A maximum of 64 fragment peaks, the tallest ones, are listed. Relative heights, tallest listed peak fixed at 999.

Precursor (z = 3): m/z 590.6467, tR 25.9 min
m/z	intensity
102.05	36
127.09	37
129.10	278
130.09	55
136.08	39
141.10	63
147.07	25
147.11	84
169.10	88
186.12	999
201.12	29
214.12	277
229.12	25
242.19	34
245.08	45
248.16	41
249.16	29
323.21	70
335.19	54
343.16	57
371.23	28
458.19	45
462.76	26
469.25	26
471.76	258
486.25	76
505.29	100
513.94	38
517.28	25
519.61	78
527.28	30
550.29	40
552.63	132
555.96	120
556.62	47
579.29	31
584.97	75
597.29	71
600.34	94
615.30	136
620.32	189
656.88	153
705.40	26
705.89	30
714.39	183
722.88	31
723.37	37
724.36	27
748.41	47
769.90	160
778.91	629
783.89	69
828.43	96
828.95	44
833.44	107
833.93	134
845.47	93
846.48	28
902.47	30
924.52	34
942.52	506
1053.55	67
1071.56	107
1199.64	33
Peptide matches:
* NVEDLKEPPKN[+0.9840]GISTK, 99%
Modifications: deamidation on N11; Calculated monoisotopic mass: 1768.9207 Da; Mass error: -1.4 ppm; Share of listed intensity explained: 77%; Bonds covered: 14 of 15; Species: Homo sapiens; Measured neutral mass: 1768.918 Da; Residues whose order the peaks leave open: G12-I13
Ions assigned: a2 at 186.12 | y14++ at 778.91 | y9 at 942.52 | y1-H2O at 129.10 | b2 at 214.12 | y9++ at 471.76 | y6 at 620.32 | y13++ at 714.39 | y14-H2O++ at 769.90 | y12++ at 656.88 | y15+++ at 552.63 | y10 at 1071.56 | y5 at 505.29 | y11++ at 600.34 | y8 at 845.47 | y1 at 147.11 | y14+++ at 519.61 | int. EDLK at 486.25 | precursor-NH3+++ at 584.97 | int. PPK at 323.21 | y10-H2O at 1053.55 | b3 at 343.16 | y1-NH3 at 130.09 | y3 at 335.19 | y7 at 748.41 | b4 at 458.19 | int. ED at 245.08 | y2 at 248.16 | E immonium at 102.05 | y9-H2O at 924.52 | int. LK at 242.19 | y10-H2O++ at 527.28 | int. IS at 201.12 | int. LKE at 371.23 | y9-H2O++ at 462.76

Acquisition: The sample under study is from Homo sapiens. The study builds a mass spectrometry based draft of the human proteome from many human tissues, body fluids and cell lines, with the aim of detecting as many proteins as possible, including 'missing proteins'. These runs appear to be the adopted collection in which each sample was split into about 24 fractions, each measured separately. The peptide ions were fragmented by HCD.